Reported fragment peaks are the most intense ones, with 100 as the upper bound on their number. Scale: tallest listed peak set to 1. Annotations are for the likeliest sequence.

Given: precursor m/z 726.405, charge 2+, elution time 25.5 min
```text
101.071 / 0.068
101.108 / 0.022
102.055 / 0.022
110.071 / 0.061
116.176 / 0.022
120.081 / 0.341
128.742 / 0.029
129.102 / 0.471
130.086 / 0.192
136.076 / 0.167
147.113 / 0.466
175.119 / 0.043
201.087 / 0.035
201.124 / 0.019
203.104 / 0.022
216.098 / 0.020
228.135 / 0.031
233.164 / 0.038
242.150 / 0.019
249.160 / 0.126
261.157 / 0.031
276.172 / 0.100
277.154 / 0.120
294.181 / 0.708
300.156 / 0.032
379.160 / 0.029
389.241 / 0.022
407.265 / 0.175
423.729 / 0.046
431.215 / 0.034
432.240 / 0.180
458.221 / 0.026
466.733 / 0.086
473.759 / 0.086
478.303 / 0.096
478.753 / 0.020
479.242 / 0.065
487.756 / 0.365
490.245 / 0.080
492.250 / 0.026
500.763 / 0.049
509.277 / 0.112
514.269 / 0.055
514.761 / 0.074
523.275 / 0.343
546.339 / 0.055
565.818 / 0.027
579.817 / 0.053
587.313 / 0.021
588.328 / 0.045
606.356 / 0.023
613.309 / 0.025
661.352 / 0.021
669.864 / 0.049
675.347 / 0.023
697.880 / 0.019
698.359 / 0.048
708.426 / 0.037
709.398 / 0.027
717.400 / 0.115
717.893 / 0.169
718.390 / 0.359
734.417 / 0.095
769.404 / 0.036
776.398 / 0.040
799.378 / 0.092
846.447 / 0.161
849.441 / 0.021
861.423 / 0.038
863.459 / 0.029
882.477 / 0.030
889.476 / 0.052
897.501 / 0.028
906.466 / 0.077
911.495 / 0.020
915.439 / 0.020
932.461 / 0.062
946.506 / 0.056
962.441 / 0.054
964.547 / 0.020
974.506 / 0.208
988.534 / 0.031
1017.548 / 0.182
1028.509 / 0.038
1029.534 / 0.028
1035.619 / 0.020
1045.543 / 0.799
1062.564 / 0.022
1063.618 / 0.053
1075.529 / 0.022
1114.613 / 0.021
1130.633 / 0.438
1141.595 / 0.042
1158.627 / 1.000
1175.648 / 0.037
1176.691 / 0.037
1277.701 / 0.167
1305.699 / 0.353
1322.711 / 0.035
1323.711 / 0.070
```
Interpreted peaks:
147.113	y1 +K
294.181	y2 +F
407.265	y3 +L
478.303	y4 +A
606.356	y5 +Q
734.417	y6 +Q
849.441	y7 +D
906.466	y8 +G
1062.564	y9 +R
1175.648	y10 +L
588.328	y10++
669.864	y11++ +Y
277.154	b2 +LY
546.339	b4 +LR
718.390	b6 +GD
846.447	b7 +Q
423.729	b7++
974.506	b8 +Q
487.756	b8++
1045.543	b9 +A
523.275	b9++
1158.627	b10 +L
579.817	b10++
1305.699	b11 +F
129.102	y1-H2O
130.086	y1-NH3
276.172	y2-H2O
661.352	y11-NH3++
478.753	b8-H2O++
479.242	b8-NH3++
1028.509	b9-NH3
514.269	b9-H2O++
514.761	b9-NH3++
1141.595	b10-NH3
249.160	a2
946.506	a8
1017.548	a9
1130.633	a10
1277.701	a11
717.400	prec-H2O++
717.893	prec-NH3++
101.071	imm(Q)
101.108	imm(K)
120.081	imm(F)
136.076	imm(Y)
Candidate peptides:
* LYLRGDQQALFK | 99%
Modified residues: none; Formula: C67H106N18O18; Cleavages seen: 11 of 11; Taxon: Akkermansia muciniphila; Neutral mass: 1450.795 Da; Stretches of unproven order: none
Probably mixed in: NTYIYPPDPSMR, charge 2, m/z 727.34; its peaks: y1 175.119, b2 216.098, b3 379.160, y4 490.245, y7 799.378, y8 962.441, y9 1075.529

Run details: Source species: Akkermansia muciniphila ATCC BAA-835. Experimental condition: strain: MucT (ATCC BAA-835); material: cells; medium: basal medium; treatment: vehicle control; time: 21 h. Cleavage enzyme: trypsin. The spectra come from Orbitrap Exploris 480, and fragmentation was by HCD.